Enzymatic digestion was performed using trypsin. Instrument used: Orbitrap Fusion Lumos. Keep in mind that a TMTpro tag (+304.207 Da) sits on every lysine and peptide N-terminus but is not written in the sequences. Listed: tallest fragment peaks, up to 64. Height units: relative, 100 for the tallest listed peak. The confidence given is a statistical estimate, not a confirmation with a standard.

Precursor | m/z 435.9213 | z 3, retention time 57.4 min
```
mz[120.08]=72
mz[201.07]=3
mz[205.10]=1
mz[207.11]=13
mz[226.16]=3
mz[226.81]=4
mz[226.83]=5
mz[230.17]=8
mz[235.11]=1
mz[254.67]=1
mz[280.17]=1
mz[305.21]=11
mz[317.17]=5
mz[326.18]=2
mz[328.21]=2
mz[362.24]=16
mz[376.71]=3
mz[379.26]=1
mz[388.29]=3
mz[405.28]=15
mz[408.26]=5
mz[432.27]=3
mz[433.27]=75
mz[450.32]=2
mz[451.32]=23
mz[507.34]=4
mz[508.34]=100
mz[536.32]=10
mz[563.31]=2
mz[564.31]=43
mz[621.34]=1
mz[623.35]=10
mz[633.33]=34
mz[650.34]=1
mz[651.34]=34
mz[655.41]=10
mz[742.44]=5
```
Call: GAMSFGK (confidence 99%)
Molecular formula: C46[13C]14H98N10[15N]4O15S; Precursor mass error: +1.0 ppm; Intensity explained: 90%; Backbone bonds with an ion: 6 of 6; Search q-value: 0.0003; Precursor neutral mass: 1304.742 Da; Order not shown by the fragments: none
Labelled peaks: 451.32 [y1], 226.16 [y1^2], 508.34 [y2], 254.67 [y2^2], 655.41 [y3], 328.21 [y3^2], 742.44 [y4], 362.24 [b1], 433.27 [b2], 564.31 [b3], 651.34 [b4], 633.33 [b4-H2O], 405.28 [a2], 536.32 [a3], 623.35 [a4], 205.10 [FG internal], 207.11 [SF-CO internal], 235.11 [SF internal], 120.08 [F immonium], 305.21 [cleaved tag]